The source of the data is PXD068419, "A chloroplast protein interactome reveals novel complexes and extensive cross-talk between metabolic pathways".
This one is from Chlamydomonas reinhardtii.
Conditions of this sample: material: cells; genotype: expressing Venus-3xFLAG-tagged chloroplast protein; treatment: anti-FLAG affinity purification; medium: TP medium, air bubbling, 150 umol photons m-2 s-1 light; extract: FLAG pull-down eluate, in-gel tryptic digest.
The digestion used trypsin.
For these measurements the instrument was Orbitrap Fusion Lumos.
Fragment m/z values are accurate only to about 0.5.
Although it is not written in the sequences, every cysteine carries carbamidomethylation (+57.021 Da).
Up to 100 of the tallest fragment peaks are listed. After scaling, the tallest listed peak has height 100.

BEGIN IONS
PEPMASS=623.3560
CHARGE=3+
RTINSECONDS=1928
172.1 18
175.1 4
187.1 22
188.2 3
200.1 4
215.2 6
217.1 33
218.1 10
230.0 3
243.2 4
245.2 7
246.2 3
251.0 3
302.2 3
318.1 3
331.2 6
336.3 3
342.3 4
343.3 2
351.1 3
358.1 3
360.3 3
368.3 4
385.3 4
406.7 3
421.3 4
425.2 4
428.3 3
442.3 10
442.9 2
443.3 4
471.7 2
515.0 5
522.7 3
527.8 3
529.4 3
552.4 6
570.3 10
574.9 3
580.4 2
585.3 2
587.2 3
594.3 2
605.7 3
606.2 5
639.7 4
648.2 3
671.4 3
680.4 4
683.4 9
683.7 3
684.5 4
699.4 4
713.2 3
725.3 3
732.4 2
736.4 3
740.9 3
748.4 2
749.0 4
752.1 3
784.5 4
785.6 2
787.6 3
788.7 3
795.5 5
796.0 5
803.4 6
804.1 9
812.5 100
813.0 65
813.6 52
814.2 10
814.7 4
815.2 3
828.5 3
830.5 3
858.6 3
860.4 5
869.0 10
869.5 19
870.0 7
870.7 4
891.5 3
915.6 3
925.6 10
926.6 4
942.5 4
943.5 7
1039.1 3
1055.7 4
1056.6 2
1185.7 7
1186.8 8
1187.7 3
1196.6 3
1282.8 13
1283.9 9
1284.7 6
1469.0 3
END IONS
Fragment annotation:
175.1 y1 +R
385.3 y3 +PL
442.3 y4 +G
570.3 y5 +Q
812.5 y7 +EL
925.6 y8 +L
1282.8 y11 +PFI
748.4 y13^2+ +GR
869.0 y16^2+ +LGA
245.2 b2 +ML
302.2 b3 +G
187.1 b4^2+ +A
830.5 b8
943.5 b9 +I
552.4 y5-H2O
217.1 a2
683.4 y6 or b7
926.6 y8 iso1
1283.9 y11 iso1
Proposed sequence: MLGAGRPFILELQGPLR - 0.99
Mods: none
Formula: C85H142N24O21S
Theoretical neutral mass: 1867.0502 Da
Matched intensity: 37%
From protein: tRNA pseudouridine(55) synthase (CHLRE_12g506900v5, A0A2K3D2W1)
Position in protein: 724-740
Protein's organism: Chlamydomonas reinhardtii
Measured neutral mass: 1867.046 Da
Residues whose order the peaks leave open: G5-R6, P7-F8, E11-L12, P15-L16